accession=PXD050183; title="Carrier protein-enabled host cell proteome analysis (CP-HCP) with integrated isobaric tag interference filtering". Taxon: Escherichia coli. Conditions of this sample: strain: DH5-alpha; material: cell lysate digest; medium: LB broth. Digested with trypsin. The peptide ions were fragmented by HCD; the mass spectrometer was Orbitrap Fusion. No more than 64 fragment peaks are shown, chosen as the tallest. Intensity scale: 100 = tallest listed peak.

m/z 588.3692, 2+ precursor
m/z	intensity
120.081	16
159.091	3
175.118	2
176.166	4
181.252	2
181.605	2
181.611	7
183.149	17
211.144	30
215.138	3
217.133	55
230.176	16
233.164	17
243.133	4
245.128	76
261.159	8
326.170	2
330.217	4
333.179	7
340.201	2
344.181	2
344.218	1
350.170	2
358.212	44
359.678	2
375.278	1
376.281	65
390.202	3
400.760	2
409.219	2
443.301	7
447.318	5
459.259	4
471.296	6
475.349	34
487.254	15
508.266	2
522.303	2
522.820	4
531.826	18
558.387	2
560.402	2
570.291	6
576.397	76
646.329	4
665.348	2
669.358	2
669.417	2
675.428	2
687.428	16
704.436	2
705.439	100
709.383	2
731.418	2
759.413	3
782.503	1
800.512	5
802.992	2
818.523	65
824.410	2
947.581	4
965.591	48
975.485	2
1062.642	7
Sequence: IPFIETVK(+229.16) - 99%
Modifications: a TMT 6/10/11-plex tag on K8
Matched intensity: 89%
Bond coverage: 7 of 7
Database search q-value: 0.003
Protein's organism: Escherichia coli
Residues the ladder does not order: none
Marked peaks:
120.081	16	imm(F)
159.091	3	?
175.118	2	?
176.166	4	?
181.252	2	?
181.605	2	?
181.611	7	?
183.149	17	a2
211.144	30	b2
215.138	3	internal-IE-28
217.133	55	internal-PF-28
230.176	16	?
233.164	17	internal-FI-28
243.133	4	internal-IE
245.128	76	internal-PF
261.159	8	internal-FI
326.170	2	internal-IET-18
330.217	4	a3
333.179	7	?
340.201	2	b3-18
344.181	2	internal-IET
344.218	1	y4-18^2
350.170	2	?
358.212	44	b3
359.678	2	?
375.278	1	?
376.281	65	y1
390.202	3	internal-FIE
400.760	2	y5-18^2
409.219	2	?
443.301	7	a4
447.318	5	?
459.259	4	?
471.296	6	b4
475.349	34	y2
487.254	15	internal-PFIE
508.266	2	?
522.303	2	?
522.820	4	y7-18^2
531.826	18	y7^2
558.387	2	y3-18
560.402	2	?
570.291	6	?
576.397	76	y3
646.329	4	?
665.348	2	?
669.358	2	?
669.417	2	?
675.428	2	?
687.428	16	y4-18
704.436	2	?
705.439	100	y4
709.383	2	?
731.418	2	?
759.413	3	?
782.503	1	?
800.512	5	y5-18
802.992	2	?
818.523	65	y5
824.410	2	?
947.581	4	y6-18
965.591	48	y6
975.485	2	?
1062.642	7	y7